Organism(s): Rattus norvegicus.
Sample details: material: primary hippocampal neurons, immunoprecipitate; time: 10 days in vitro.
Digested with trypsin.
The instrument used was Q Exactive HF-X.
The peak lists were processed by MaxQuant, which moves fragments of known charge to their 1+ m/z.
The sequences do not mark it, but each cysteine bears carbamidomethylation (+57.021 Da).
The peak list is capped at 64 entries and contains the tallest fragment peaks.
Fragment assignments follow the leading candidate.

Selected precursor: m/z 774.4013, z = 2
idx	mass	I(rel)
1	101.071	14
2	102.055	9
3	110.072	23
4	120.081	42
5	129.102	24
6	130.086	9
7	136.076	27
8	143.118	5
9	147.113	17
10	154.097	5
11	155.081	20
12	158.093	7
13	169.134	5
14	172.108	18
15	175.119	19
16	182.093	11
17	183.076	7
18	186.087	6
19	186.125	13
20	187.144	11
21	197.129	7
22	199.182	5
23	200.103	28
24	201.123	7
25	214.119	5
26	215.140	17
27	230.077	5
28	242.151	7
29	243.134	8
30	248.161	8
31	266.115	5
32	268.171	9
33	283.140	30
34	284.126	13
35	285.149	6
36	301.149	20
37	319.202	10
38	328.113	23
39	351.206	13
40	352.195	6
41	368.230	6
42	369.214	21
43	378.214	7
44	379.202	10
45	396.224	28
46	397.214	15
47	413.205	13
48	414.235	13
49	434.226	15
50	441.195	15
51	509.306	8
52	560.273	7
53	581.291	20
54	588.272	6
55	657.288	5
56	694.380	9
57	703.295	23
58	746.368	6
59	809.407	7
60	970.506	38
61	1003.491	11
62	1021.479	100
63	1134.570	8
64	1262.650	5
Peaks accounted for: 147.113 = y1 +K; 248.161 = y2 +T; 319.202 = y3 +A; 434.226 = y4 +D; 581.291 = y5 +F; 694.380 = y6 +I; 809.407 = y7 +D; 1021.479 = y9 +PD; 1134.570 = y10 +I; 200.103 = b2 +QA; 301.149 = b3 +T; 414.235 = b4 +L; 129.102 = y1-18; 130.086 = y1-17; 182.093 = b2-18; 183.076 = b2-17; 283.140 = b3-18; 284.126 = b3-17; 396.224 = b4-18; 397.214 = b4-17; 509.306 = b5-18; 101.071 = a1; 172.108 = a2; 187.144 = TL-28 internal; 197.129 = TL-18 internal; 215.140 = TL internal; 328.113 = PDD internal; 588.272 = PDDIF internal; 703.295 = PDDIFD internal; 120.081 = imm. F
Candidate sequences: {"QATLIPDDIFDATK": "near certain, 99%"}
Theoretical neutral mass: 1546.7879 Da | Precursor error: +0.1 ppm | Matched intensity: 61% | Observed mass: 1546.788 Da | Order taken from the database: Q1-A2, P6-D7